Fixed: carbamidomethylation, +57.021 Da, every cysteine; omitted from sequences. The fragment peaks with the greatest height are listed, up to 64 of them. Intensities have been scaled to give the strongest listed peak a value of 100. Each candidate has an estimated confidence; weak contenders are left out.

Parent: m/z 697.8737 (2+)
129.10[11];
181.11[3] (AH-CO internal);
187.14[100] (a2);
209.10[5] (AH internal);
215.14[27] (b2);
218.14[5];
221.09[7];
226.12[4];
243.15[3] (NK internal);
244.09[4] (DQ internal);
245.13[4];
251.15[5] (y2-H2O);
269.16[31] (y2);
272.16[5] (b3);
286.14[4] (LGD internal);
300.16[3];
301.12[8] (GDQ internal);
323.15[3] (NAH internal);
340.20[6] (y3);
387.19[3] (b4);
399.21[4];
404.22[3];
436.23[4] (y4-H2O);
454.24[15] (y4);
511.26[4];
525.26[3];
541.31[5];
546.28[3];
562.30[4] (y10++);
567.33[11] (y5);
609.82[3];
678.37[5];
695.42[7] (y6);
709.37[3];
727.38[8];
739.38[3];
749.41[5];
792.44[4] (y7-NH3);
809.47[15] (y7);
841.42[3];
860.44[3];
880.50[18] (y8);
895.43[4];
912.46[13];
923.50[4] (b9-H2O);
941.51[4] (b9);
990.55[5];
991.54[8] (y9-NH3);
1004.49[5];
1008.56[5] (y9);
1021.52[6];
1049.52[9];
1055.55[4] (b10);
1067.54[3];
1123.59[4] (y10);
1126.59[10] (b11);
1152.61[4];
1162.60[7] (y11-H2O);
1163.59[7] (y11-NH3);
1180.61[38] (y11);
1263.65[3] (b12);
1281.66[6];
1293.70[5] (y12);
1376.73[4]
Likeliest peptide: TLGDQANKINAHL, 99%
Modifications: none; Molecular formula: C59H99N19O20; Calculated mass: 1393.7314 Da; Bond coverage: 12 of 12; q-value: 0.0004; From protein: Histone H1.4 (hil-4, O17536); Residues: 86-98; Neutral mass: 1393.733 Da; Order taken from the database: none

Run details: This sample is of Caenorhabditis elegans origin. Sample conditions: strain: syp-4::ha(ie29); gfp::cosa-1(meIs8); genotype: HA-tagged SYP-4, GFP-tagged COSA-1; material: meiotic nuclei from germline; time: young adult (48 hours after L1); medium: peptone-enriched nematode growth medium with E. coli OP50; treatment: bait: anti-HA antibody (SYP-4::HA); extract: anti-HA immunoprecipitation, in-gel digestion. Protein digestion was performed with chymotrypsin.